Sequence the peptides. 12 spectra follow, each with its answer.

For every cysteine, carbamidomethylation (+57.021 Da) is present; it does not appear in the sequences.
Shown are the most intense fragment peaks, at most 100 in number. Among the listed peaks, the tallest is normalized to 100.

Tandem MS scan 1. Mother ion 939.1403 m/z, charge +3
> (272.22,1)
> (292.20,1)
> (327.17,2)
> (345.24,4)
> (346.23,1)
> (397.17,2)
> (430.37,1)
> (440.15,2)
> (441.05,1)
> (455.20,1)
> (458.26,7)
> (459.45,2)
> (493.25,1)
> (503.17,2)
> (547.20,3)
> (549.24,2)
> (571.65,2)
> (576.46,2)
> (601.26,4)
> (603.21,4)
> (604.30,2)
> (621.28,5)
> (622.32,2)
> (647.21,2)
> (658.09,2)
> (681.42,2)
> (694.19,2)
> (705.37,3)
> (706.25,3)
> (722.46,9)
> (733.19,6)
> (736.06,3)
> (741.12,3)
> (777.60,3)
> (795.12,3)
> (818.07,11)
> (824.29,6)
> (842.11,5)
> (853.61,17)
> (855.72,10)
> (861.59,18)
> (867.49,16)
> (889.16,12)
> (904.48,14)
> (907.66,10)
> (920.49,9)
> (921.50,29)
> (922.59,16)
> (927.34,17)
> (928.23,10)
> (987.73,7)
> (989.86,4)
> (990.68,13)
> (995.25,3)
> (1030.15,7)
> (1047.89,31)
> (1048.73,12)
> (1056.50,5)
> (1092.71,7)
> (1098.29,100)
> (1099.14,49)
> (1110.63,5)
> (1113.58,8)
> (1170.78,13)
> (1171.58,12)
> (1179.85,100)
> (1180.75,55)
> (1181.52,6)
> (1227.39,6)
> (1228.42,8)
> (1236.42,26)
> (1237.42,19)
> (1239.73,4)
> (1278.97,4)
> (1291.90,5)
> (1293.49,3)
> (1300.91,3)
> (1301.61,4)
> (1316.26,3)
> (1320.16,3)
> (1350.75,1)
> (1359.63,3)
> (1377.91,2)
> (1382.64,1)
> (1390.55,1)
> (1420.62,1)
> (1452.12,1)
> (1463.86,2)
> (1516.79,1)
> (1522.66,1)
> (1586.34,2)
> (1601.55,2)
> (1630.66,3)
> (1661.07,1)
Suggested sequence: DTQLYTDTTAAGISLLFAPRPFNM(+15.99)R
Conf.: very high, 98%
Marked peaks: 327.17 (b3-18) | 345.24 (b3) | 440.15 (b4-18) | 458.26 (b4) | 459.45 (b4+i) | 603.21 (b5-18) | 621.28 (b5) | 622.32 (b5+i) | 705.37 (b6-17) | 722.46 (b6) | 733.19 (y12^2) | 818.07 (y14^2) | 853.61 (y15^2) | 867.49 (y23^3) | 889.16 (y16^2) | 920.49 (b8-18) | 921.50 (b8-17) | 922.59 (b8-17+i) | 990.68 (b19^2) | 1047.89 (y19^2) | 1098.29 (y20^2) | 1110.63 (b10) | 1170.78 (y21-18^2) | 1179.85 (y21^2) | 1236.42 (y22^2)

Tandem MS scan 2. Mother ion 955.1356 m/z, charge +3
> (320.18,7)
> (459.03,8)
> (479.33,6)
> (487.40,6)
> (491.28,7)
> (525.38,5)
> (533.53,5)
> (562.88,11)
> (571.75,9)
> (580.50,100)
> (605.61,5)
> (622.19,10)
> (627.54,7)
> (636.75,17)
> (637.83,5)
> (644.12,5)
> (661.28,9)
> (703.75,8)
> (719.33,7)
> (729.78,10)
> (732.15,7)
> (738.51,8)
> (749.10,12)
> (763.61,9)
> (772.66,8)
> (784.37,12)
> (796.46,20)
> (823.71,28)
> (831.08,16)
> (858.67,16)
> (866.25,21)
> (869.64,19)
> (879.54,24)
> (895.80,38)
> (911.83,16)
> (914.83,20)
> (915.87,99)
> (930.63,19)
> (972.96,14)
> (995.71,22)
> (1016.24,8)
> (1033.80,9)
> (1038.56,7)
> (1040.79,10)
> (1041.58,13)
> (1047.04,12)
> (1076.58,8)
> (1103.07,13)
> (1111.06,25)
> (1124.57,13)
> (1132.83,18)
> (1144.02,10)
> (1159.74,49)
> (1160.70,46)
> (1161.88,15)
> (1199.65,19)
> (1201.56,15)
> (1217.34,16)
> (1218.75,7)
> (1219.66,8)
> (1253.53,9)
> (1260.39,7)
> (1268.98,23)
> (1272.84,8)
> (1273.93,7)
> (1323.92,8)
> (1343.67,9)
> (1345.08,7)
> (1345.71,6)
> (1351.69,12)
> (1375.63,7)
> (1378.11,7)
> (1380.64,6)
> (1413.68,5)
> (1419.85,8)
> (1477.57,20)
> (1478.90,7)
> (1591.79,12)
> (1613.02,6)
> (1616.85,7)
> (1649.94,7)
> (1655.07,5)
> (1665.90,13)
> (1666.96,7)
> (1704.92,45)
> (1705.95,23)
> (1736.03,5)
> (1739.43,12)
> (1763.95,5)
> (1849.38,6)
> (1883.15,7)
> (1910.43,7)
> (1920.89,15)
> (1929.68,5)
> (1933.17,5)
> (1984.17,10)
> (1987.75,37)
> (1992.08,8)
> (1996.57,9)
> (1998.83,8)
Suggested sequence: SQITLTTESLGSGNSDIPSQQDLQTSR
Conf.: high, 90%
Marked peaks: 491.28 (y4) | 525.38 (b5-18) | 580.50 (y10^2) | 636.75 (y11^2) | 719.33 (y6) | 796.46 (b16^2) | 823.71 (y15^2) | 895.80 (y17^2) | 995.71 (y19^2) | 1159.74 (y10) | 1201.56 (b12-17) | 1218.75 (b12) | 1272.84 (y11) | 1273.93 (y11+i) | 1345.08 (b26^2) | 1591.79 (b16) | 1704.92 (b17) | 1705.95 (b17+i)

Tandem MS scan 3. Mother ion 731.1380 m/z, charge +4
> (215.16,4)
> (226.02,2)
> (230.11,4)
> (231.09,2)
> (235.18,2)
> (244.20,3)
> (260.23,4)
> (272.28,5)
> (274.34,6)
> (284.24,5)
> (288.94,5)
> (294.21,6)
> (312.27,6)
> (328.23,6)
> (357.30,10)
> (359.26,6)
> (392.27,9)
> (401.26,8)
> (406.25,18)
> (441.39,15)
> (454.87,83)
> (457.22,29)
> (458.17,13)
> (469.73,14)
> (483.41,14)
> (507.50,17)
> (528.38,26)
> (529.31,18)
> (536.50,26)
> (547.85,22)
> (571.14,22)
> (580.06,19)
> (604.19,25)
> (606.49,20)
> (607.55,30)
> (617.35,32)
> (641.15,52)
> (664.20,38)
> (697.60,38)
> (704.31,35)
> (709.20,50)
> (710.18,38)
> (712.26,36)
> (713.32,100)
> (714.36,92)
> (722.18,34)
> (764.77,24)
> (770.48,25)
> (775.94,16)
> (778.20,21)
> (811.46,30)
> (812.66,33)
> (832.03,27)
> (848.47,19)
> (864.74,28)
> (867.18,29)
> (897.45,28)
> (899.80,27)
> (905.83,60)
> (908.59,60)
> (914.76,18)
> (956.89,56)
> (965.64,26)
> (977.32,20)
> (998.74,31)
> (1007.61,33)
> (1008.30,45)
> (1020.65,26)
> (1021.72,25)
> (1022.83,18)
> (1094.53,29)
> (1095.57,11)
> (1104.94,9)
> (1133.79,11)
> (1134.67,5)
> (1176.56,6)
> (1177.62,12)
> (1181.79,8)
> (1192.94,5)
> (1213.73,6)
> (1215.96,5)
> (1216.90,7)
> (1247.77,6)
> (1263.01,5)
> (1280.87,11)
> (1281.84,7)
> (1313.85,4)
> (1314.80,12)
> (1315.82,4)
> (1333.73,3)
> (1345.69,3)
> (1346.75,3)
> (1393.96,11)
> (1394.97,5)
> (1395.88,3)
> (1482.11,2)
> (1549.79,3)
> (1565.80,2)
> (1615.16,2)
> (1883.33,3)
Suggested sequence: TLGLVLLRGEEVISM(+15.99)TVEGPPPPEESR
Conf.: very high, 99%
Marked peaks: 215.16 (b2) | 272.28 (b3) | 357.30 (a4) | 406.25 (y7^2) | 454.87 (y8^2) | 483.41 (y9^2) | 547.85 (y10^2) | 617.35 (y5) | 641.15 (b12^2) | 697.60 (b13^2) | 714.36 (y6) | 764.77 (y14^2) | 775.94 (y21^3) | 811.46 (y7) | 908.59 (y8) | 914.76 (b17^2) | 965.64 (y9) | 998.74 (b19-18^2) | 1007.61 (b19^2) | 1094.53 (y10) | 1095.57 (y10+i) | 1104.94 (b21^2) | 1176.56 (y11-17) | 1181.79 (b11) | 1280.87 (b12) | 1281.84 (b12+i) | 1393.96 (b13) | 1394.97 (b13+i)

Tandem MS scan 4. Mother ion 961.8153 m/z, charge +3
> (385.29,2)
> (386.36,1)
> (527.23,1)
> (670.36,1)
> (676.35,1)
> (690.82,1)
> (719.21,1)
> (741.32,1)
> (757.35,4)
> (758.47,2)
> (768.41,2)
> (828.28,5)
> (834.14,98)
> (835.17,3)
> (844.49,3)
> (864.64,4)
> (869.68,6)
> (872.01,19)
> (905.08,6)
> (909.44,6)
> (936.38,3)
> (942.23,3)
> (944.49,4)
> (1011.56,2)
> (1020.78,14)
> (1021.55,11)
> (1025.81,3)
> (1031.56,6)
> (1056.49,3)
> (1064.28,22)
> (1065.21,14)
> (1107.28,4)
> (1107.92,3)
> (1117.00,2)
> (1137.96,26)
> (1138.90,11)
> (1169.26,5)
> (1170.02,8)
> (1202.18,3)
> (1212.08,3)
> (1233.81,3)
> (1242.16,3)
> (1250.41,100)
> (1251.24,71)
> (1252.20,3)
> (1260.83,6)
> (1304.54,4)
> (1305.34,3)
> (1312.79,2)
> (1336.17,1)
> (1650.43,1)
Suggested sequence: AAELPQFSPDICIIESTSGVQLHQSR
Conf.: high, 90%
Marked peaks: 527.23 (y4) | 757.35 (b7) | 758.47 (b7+i) | 768.41 (y6) | 834.14 (b15-18^2 or y22^3) | 844.49 (b8) | 1011.56 (y9) | 1020.78 (y18^2) | 1056.49 (b10) | 1064.28 (y19^2) | 1137.96 (y20^2) | 1170.02 (b22-18^2) | 1250.41 (y22^2)

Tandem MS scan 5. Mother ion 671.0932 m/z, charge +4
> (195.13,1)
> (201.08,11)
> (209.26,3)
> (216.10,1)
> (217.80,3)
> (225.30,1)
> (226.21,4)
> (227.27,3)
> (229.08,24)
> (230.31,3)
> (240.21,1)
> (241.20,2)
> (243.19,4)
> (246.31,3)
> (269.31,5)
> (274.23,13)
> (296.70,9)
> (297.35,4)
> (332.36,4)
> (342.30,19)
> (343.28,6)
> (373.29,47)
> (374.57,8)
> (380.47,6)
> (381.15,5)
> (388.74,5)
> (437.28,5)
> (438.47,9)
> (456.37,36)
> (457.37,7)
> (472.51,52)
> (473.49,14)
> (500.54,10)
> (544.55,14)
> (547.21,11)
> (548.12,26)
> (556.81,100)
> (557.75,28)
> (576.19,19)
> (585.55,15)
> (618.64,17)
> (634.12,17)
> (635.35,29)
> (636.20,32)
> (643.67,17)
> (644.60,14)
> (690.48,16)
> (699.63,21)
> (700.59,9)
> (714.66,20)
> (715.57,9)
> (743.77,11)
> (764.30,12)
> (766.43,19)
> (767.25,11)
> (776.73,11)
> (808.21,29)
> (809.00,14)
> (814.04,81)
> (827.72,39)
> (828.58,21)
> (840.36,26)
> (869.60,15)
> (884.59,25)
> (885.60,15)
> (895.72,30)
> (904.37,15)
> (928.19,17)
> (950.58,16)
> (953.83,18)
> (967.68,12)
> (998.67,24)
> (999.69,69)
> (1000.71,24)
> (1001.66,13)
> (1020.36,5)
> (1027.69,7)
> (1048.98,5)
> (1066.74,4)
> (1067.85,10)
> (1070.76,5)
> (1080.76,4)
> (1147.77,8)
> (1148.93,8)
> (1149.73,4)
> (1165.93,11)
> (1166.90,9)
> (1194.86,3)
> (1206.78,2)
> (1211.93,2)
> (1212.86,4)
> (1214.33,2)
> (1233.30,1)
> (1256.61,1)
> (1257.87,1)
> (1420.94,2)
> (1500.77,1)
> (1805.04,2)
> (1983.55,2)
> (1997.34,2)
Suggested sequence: NKPDHALVQM(+15.99)GDGFQAELAVHFLK
Conf.: very high, 99%
Marked peaks: 226.21 (b2-17) | 296.70 (b5^2) | 332.36 (b6^2) | 388.74 (b7^2) | 437.28 (b4-18) | 438.47 (b8^2) | 544.55 (y4) | 576.19 (b16^3 or b10^2) | 635.35 (a6) | 636.20 (y17^3) | 690.48 (b13^2) | 714.66 (y6) | 715.57 (y6+i) | 764.30 (b14^2) | 766.43 (y14^2) | 814.04 (y22^3) | 827.72 (y7 or b15^2) | 904.37 (y16^2) | 928.19 (b17^2) | 953.83 (y17^2) | 1020.36 (b19^2) | 1027.69 (y9)

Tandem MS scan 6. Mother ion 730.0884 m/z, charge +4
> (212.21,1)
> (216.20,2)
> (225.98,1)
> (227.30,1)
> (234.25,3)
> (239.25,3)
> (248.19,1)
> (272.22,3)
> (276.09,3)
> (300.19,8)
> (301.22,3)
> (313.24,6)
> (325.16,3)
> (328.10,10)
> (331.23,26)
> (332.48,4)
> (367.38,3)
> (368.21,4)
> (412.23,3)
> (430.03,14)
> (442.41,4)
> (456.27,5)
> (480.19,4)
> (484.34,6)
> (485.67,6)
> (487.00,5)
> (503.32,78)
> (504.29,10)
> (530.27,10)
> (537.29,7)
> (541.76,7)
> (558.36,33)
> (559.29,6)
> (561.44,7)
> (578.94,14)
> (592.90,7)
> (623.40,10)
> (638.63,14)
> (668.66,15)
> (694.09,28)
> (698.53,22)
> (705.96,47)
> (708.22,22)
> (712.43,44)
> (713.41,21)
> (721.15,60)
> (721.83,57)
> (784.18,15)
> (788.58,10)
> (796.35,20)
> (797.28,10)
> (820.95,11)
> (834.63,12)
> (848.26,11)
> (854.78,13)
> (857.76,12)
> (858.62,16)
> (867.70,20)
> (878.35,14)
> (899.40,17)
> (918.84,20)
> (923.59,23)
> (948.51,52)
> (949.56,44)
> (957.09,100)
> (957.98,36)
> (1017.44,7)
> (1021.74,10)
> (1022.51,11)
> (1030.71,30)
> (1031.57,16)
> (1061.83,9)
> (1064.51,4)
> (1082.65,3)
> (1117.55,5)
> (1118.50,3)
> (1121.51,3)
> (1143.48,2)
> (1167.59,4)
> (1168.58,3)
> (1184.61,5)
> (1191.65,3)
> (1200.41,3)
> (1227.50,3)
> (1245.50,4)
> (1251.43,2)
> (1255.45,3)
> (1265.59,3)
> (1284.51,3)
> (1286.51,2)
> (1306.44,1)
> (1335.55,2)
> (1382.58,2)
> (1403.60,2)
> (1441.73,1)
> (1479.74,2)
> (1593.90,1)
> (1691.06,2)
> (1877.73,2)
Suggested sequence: NGNMNHKPQYPHSYEDFKGDVQPSK
Conf.: very high, 99%
Marked peaks: 234.25 (y2) | 313.24 (y3-18) | 331.23 (y3) | 430.03 (y8^2) | 558.36 (y5) | 559.29 (y5+i) | 578.94 (y15^3) | 592.90 (b10^2) | 638.63 (b16^3) | 708.22 (y18^3) | 712.43 (y7-18) | 796.35 (b7) | 797.28 (b7+i) | 834.63 (y21^3 or b14^2) | 858.62 (y8 or y15-18^2) | 867.70 (y15^2) | 878.35 (y22^3) | 899.40 (b15^2) | 957.09 (b16^2) | 1030.71 (b17^2) | 1061.83 (y18^2) | 1167.59 (b10-17) | 1184.61 (b10) | 1251.43 (y21^2)

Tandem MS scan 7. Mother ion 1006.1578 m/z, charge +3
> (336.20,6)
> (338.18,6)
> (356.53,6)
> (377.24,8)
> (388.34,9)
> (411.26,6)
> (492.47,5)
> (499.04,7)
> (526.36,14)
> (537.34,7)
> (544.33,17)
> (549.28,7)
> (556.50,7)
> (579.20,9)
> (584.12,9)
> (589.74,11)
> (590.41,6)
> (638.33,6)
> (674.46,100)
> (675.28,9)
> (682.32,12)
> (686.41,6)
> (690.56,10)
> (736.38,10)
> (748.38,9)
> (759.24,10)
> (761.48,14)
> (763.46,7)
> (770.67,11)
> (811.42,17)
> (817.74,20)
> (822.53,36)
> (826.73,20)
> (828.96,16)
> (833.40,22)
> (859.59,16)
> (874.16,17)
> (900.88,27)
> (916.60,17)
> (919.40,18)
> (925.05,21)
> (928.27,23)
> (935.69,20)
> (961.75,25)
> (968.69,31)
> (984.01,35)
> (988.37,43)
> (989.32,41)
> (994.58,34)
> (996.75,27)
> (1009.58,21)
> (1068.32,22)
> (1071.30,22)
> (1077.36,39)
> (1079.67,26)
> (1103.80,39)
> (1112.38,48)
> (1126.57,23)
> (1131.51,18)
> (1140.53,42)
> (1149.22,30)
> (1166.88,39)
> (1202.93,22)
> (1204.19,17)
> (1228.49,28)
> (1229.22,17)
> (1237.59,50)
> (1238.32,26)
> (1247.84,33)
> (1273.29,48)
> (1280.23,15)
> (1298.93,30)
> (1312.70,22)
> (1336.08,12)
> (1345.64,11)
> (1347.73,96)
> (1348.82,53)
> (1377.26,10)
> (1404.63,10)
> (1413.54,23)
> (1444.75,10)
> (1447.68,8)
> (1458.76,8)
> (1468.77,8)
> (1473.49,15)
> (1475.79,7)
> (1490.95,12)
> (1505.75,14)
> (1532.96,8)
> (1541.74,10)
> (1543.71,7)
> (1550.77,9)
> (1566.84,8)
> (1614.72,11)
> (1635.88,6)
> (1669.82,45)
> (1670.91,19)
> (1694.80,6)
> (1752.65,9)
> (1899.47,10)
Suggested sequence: SAAENAPGLTLASEATGQPNMSDLLEAVMK
Conf.: high, 90%
Marked peaks: 377.24 (y3) | 526.36 (b6-18) | 544.33 (b6) | 674.46 (y12^2) | 690.56 (y6) | 811.42 (b9) | 817.74 (y15^2) | 996.75 (y19^2) | 1103.80 (y21^2) | 1237.59 (y24^2) | 1312.70 (b14) | 1347.73 (y12) | 1348.82 (y12+i) | 1458.76 (y13-17) | 1475.79 (y13) | 1532.96 (y14) | 1541.74 (b17) | 1669.82 (b18) | 1670.91 (b18+i)

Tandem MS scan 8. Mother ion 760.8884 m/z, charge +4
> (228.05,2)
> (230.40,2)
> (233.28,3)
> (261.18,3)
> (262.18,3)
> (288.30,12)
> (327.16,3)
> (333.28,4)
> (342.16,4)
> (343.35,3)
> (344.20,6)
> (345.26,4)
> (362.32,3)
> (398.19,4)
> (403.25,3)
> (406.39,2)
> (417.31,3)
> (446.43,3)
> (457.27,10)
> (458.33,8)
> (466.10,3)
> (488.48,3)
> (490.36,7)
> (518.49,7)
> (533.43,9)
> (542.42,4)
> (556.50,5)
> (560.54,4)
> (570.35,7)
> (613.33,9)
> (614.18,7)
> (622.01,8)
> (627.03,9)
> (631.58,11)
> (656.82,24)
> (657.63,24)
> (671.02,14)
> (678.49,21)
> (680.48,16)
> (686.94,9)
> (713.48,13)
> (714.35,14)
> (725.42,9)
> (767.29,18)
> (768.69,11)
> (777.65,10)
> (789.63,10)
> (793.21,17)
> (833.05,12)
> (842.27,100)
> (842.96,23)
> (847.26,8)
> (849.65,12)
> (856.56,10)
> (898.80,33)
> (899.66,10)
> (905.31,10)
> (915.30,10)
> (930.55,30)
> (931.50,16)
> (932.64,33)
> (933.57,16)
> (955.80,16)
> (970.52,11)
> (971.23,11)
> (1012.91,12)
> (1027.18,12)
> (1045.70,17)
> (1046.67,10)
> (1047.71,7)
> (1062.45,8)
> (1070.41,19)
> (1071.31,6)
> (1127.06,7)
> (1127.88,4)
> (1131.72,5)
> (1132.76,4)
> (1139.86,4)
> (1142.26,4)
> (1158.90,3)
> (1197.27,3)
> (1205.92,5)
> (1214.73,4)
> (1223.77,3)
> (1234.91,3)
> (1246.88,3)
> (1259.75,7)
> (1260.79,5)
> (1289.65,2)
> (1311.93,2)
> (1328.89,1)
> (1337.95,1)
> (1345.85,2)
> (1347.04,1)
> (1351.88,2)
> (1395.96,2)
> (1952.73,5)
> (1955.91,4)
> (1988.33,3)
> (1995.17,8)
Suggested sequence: SKELTTEIDNNIEQISSYKSEITELR
Conf.: very high, 99%
Marked peaks: 288.30 (y2) | 327.16 (b3-18) | 417.31 (y3) | 488.48 (y8^2) | 518.49 (y4) | 542.42 (b5-17) | 613.33 (y5-18 or y10^2) | 631.58 (y5 or y16-18^3) | 656.82 (y11^2) | 713.48 (y12^2) | 768.69 (y13-18^2) | 777.65 (y13^2) | 789.63 (b7) | 833.05 (y14-18^2) | 842.27 (y14^2) | 847.26 (y7) | 898.80 (y15^2) | 955.80 (y16^2) | 1012.91 (y17^2) | 1070.41 (y18^2) | 1131.72 (b10) | 1132.76 (b10+i) | 1205.92 (b21^2)

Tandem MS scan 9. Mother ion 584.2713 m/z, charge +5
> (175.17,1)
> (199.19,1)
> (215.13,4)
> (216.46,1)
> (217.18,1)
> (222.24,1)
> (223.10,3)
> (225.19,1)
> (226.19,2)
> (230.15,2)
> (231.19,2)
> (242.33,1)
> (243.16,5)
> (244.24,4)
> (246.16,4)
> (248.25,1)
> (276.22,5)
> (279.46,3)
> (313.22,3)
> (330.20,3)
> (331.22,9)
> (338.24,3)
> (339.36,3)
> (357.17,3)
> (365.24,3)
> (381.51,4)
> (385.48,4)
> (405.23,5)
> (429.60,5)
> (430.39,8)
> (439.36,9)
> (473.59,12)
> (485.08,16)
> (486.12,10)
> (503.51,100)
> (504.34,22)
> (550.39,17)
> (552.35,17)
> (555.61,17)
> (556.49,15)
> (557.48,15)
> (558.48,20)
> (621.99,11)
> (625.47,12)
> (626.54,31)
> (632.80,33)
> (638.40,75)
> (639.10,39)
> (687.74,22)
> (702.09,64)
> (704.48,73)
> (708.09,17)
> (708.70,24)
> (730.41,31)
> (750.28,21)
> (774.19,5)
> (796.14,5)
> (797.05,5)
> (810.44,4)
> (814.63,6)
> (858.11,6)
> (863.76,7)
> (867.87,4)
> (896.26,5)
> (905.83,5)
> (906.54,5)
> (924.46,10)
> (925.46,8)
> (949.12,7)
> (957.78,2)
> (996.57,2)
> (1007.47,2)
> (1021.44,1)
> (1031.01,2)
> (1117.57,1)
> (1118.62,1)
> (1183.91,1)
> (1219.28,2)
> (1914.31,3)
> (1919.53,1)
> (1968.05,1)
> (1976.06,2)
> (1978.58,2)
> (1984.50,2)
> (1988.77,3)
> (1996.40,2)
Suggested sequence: NGNMNHKPQYPHSYEDFKGDVQPSK
Conf.: very high, 99%
Marked peaks: 313.22 (y3-18) | 331.22 (y3) | 473.59 (b12^3) | 503.51 (y9^2) | 558.48 (y5) | 625.47 (y11^2) | 638.40 (b16^3) | 687.74 (b17^3) | 708.09 (y18^3) | 730.41 (y7) | 750.28 (y13^2) | 867.87 (y15^2) | 924.46 (b24^3) | 949.12 (y16^2) | 1021.44 (b9)

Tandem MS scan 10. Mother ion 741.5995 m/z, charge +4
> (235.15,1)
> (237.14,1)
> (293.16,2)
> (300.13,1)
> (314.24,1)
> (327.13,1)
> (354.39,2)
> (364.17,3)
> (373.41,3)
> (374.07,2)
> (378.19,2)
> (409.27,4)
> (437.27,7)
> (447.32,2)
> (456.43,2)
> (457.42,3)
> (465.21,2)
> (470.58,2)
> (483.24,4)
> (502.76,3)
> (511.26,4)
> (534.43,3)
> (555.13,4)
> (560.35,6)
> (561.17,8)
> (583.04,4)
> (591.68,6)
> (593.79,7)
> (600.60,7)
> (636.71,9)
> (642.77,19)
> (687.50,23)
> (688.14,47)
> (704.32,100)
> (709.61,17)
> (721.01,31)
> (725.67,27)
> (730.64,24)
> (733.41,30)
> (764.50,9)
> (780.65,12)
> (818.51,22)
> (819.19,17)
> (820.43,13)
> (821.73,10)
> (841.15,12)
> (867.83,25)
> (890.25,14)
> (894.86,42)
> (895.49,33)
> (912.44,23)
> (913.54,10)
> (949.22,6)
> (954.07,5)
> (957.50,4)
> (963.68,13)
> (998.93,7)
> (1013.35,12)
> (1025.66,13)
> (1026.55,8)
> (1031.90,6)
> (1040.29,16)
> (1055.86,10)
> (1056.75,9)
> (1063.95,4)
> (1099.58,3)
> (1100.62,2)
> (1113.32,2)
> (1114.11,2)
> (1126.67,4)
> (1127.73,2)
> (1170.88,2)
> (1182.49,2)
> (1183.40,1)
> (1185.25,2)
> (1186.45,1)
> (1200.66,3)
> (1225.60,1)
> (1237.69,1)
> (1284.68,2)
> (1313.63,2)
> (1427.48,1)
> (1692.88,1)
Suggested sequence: TDM(+15.99)FNNDPSFVSSPHSTGIPGSMRPLR
Conf.: high, 85%
Marked peaks: 364.17 (b3) | 457.42 (y8^2) | 470.58 (y13^3) | 483.24 (a4) | 502.76 (y14^3) | 511.26 (b4) | 636.71 (y12^2 or y18-18^3) | 642.77 (y18^3 or b11^2) | 704.32 (y20^3) | 721.01 (b13-18^2) | 780.65 (y22^3) | 818.51 (y23^3) | 867.83 (y24^3) | 890.25 (y17^2 or b16^2) | 895.49 (y8-18) | 963.68 (y18^2) | 1055.86 (y20^2)

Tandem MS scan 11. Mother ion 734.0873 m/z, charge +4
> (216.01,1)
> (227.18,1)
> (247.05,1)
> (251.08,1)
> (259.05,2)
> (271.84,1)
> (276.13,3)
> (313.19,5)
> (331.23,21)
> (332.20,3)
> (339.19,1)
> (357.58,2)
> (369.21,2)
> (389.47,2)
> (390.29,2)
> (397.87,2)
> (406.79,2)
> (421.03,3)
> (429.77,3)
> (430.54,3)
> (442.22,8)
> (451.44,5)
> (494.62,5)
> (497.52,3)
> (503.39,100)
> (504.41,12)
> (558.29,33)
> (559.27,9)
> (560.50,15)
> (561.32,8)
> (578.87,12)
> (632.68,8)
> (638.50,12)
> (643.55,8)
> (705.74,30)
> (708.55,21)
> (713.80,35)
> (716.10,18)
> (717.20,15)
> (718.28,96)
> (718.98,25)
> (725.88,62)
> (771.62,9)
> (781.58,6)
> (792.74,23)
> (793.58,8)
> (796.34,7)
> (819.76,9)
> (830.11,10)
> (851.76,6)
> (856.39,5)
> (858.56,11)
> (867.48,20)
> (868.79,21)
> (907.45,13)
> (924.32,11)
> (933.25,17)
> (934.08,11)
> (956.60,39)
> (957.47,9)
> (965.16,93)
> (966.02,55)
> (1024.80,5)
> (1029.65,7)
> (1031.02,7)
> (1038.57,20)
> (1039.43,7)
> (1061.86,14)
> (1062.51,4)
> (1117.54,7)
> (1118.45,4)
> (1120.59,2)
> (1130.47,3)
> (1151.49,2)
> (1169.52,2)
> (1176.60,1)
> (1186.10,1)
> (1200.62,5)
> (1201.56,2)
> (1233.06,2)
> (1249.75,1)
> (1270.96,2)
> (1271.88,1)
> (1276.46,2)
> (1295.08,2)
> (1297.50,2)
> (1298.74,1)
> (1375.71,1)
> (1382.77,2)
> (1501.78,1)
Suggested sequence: NGNM(+15.99)NHKPQYPHSYEDFKGDVQPSK
Conf.: very high, 98%
Marked peaks: 313.19 (y3-18) | 331.23 (y3) | 406.79 (b7^2) | 429.77 (y8^2) | 442.22 (y4-17) | 503.39 (y9^2) | 558.29 (y5) | 559.27 (y5+i) | 578.87 (y15^3) | 718.28 (b12^2) | 792.74 (b20^3) | 858.56 (y8) | 867.48 (y15^2) | 868.79 (b22^3) | 907.45 (b15^2) | 965.16 (b16^2) | 1029.65 (b17-18^2) | 1038.57 (b17^2) | 1061.86 (y18^2) | 1120.59 (y10) | 1200.62 (b10) | 1201.56 (b10+i)

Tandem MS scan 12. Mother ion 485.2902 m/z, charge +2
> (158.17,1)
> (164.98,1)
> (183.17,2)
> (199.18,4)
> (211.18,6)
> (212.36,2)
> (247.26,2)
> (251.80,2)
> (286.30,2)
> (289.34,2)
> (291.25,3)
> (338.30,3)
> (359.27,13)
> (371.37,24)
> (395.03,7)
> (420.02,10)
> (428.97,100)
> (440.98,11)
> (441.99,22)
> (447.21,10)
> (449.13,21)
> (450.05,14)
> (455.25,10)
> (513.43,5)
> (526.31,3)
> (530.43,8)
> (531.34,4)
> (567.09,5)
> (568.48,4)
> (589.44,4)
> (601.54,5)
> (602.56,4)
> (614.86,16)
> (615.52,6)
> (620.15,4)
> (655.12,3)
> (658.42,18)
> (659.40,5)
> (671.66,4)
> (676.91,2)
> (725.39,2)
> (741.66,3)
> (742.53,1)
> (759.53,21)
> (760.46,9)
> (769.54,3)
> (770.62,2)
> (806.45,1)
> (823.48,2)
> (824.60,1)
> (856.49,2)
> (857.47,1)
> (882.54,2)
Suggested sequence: LPTGALQAAK
Conf.: very high, 98%
Marked peaks: 211.18 (b2) | 289.34 (y3) | 371.37 (y8-18^2) | 420.02 (y9-18^2) | 428.97 (y9^2) | 513.43 (y5-17) | 530.43 (y5) | 601.54 (y6) | 658.42 (y7) | 659.40 (y7+i) | 759.53 (y8) | 760.46 (y8+i) | 856.49 (y9) | 857.47 (y9+i)

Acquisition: The analysed material came from Arabidopsis thaliana. The digesting enzyme was trypsin. Instrument = LTQ Orbitrap Velos. Expect fragment mass errors of up to 0.5 m/z.